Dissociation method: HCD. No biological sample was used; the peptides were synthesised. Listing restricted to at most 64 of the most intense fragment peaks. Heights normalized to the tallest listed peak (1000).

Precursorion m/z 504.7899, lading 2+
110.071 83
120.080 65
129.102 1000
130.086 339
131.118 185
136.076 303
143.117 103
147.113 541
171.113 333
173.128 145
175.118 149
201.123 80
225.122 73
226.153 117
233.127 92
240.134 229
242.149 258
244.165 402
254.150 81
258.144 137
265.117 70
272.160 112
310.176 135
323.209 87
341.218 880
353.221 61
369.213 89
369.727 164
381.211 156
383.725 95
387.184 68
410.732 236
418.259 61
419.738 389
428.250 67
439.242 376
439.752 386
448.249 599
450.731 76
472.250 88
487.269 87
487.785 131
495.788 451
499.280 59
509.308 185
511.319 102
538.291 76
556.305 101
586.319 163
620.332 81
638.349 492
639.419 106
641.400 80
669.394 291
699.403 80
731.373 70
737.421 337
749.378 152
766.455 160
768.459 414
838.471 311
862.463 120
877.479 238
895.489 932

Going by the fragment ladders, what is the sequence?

The precursor is at m/z 504.7899, its charge is 2+, and its neutral mass is 1007.565 Da.

Beginning at water plus a proton (19.018), read the y ions from the C-terminus:
y1 147.113: +128.095 = K
y2 310.176: +163.063 = Y
y3 381.211: +71.035 = A
y4 509.308: +128.097 = K
y5 638.349: +129.041 = E
y6 737.421: +99.072 = V
y7 838.471: +101.050 = T
y8 895.489: +57.018 = G
End of the y ladder to MH+: 113.08 = L/I

Starting from a proton (1.007), the b series reads from the N-terminus:
b2 171.113: +170.106 = a gap (could be A + V, or G + L/I, in either order)
b3 272.160: +101.047 = T
b? 699.403: +427.243 = a stretch that the mass alone does not identify
b? 862.463: +163.060 = Y
Difference between MH+ less water and the last b ion: 128.10 = K

Peptide: IGTVEKAYK | calculated mass: 1007.565 Da. The ladders do not distinguish L from I.

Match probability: 0.99
Labelled peaks:
147.113: y1
310.176: y2
381.211: y3
509.308: y4
638.349: y5
737.421: y6
369.213: y6²⁺
838.471: y7
419.738: y7²⁺
895.489: y8
448.249: y8²⁺
171.113: b2
272.160: b3
699.403: b7
862.463: b8
129.102: y1-H2O
130.086: y1-NH3
410.732: y7-H2O²⁺
877.479: y8-H2O
439.242: y8-H2O²⁺
254.150: b3-H2O
353.221: b4-H2O
143.117: a2
244.165: a3
495.788: parent-H2O²⁺
173.128: TV-CO internal
201.123: TV internal
240.134: EK-H2O internal
258.144: EK internal
387.184: GTVE internal
428.250: VEKA internal
136.076: immonium Y
Further peaks fit a co-eluting peptide: LQEKGLPPK, 2+, precursor 505.31. Ions: b2 242.149, y3 341.218, b5 556.305, y6 639.419, b6 669.394, y7 768.459